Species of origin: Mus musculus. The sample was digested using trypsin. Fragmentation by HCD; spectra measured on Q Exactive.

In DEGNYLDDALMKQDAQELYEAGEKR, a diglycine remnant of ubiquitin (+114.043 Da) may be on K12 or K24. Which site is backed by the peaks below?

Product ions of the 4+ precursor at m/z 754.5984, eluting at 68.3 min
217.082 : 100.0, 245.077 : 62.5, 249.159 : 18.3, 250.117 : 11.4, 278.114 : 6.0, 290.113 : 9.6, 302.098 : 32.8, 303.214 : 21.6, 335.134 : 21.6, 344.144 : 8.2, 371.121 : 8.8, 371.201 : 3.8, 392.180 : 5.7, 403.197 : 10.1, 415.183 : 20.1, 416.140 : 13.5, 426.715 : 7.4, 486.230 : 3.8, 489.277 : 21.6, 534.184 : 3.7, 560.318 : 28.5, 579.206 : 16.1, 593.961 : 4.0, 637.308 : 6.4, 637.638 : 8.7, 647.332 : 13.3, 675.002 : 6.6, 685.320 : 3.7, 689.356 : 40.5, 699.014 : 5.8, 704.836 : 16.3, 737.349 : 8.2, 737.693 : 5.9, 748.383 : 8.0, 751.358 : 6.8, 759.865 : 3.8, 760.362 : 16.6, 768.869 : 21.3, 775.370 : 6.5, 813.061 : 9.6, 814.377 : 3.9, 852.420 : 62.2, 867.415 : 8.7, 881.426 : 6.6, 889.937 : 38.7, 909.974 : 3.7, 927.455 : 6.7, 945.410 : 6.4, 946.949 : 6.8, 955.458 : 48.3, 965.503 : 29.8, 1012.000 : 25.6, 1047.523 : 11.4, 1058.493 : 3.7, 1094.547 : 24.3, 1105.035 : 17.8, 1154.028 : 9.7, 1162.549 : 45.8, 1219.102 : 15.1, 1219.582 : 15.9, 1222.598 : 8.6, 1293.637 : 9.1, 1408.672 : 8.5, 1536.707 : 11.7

K12 bears the modification, and the peptide is DEGNYLDDALMK(+114.04)QDAQELYEAGEKR. The observation of y6 at 689.356, y7 at 852.420 and y8 at 965.503 is consistent with K12 and inconsistent with K24.

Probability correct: 0.99
Fragment assignments: 303.214 y2; 489.277 y4; 560.318 y5; 689.356 y6; 852.420 y7; 426.715 y7^2+; 965.503 y8; 1094.547 y9; 1222.598 y10; 1293.637 y11; 647.332 y11^2+; 1408.672 y12; 704.836 y12^2+; 768.869 y13^2+; 889.937 y14^2+; 955.458 y15^2+; 637.308 y15^3+; 1012.000 y16^2+; 675.002 y16^3+; 1047.523 y17^2+; 1105.035 y18^2+; 1162.549 y19^2+; 775.370 y19^3+; 813.061 y20^3+; 867.415 y21^3+; 245.077 b2; 302.098 b3; 416.140 b4; 579.206 b5; 759.865 y13-H2O^2+; 760.362 y13-NH3^2+; 881.426 y14-NH3^2+; 946.949 y15-NH3^2+; 1154.028 y19-NH3^2+; 217.082 a2; 250.117 int(NY-CO); 278.114 int(NY); 335.134 int(GNY); 344.144 int(LDD); 371.201 int(K(+114.04)Q); 392.180 int(YLD); 415.183 int(LDDA); 486.230 int(K(+114.04)QD); 637.638 y15^3+ iso1